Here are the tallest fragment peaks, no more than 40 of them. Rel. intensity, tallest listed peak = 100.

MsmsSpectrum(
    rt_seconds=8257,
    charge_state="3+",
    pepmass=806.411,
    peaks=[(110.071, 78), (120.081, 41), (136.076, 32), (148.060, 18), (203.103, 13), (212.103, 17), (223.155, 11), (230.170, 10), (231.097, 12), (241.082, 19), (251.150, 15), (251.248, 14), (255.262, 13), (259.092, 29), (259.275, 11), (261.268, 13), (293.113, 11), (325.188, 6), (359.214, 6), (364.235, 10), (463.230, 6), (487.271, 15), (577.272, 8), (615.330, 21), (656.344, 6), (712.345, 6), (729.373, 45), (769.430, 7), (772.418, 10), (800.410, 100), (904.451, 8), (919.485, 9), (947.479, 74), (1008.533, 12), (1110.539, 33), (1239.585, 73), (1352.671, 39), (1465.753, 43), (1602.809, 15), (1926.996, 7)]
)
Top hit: [TMT6plex]-EQQNAFYEILHLPNLTEE [very high, 99%]
PTMs: a TMT 6/10/11-plex tag on the N-terminus
Calculated mass: 2416.2113 Da
Matched intensity: 87%
Cleavages seen: 13 of 17
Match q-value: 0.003
Precursor neutral mass: 2416.211 Da
Peak annotations: 148.06 (y1+) | 359.21 (b1+) | 487.27 (b2+) | 615.33 (b3+) | 729.37 (b4+) | 800.41 (b5+) | 947.48 (b6+) | 1110.54 (b7+) | 1239.59 (b8+) | 1352.67 (b9+) | 1465.75 (b10+) | 1602.81 (b11+) | 1927.00 (b14+) | 259.09 (y2-H2O+) | 712.35 (b4-NH3+) | 772.42 (a5+) | 919.49 (a6+) | 203.10 (internal TE-CO) | 212.10 (internal PN) | 223.16 (internal LH-CO) | 231.10 (internal TE) | 251.15 (internal LH) | 293.11 (internal YE) | 325.19 (internal LPN) | 364.24 (internal ILH) | 110.07 (imm H) | 120.08 (imm F) | 136.08 (imm Y) | 230.17 (cleaved tag)

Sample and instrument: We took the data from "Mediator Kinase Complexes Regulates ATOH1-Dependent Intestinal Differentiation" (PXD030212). Taxon: Mus musculus. Sample details: material: small intestinal organoids. For digestion, trypsin was used. Measurements were performed with Orbitrap Exploris 480 as the instrument.